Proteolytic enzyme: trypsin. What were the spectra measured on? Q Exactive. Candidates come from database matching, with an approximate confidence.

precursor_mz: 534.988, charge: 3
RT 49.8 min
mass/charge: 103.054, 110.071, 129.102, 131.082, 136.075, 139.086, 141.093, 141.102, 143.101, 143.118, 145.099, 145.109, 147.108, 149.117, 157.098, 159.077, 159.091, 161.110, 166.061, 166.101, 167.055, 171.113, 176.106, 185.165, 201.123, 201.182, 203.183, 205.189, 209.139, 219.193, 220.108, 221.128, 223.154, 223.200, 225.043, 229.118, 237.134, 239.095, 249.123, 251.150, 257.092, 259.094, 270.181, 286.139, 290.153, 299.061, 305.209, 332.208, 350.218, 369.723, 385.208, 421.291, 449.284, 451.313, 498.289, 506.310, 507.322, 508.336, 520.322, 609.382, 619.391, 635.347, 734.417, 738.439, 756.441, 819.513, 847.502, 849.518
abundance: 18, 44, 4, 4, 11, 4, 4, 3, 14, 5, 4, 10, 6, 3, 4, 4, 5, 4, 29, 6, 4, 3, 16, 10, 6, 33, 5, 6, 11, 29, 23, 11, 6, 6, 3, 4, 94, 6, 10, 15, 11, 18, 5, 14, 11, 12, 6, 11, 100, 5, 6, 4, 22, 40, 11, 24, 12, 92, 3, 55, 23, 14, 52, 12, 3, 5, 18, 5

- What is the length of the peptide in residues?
  12 residues long.

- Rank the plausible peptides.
  1. VHLVGIDIFTGK[iTRAQ8plex] [almost certain, 99%]

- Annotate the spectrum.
  110.071: imm. H, 129.102: int(VG-CO), 131.082: int(TG-CO), 143.118: int(GI-CO), 157.098: int(VG), 159.077: int(TG), 171.113: int(GI), 201.123: int(ID-CO), 209.139: a2, 221.128: int(FT-CO), 223.154: int(HL-CO), 229.118: int(ID), 237.134: b2, 249.123: int(FT), 251.150: int(HL), 270.181: int(LVG), 286.139: int(GID), 305.209: intact tag, 332.208: b3-H2O, 350.218: b3, 369.723: y4-H2O 2+, 385.208: int(VGID), 421.291: a4, 449.284: b4, 451.313: y1, 506.310: b5, 508.336: y2, 609.382: y3, 619.391: b6, 734.417: b7, 738.439: y4-H2O, 756.441: y4, 847.502: b8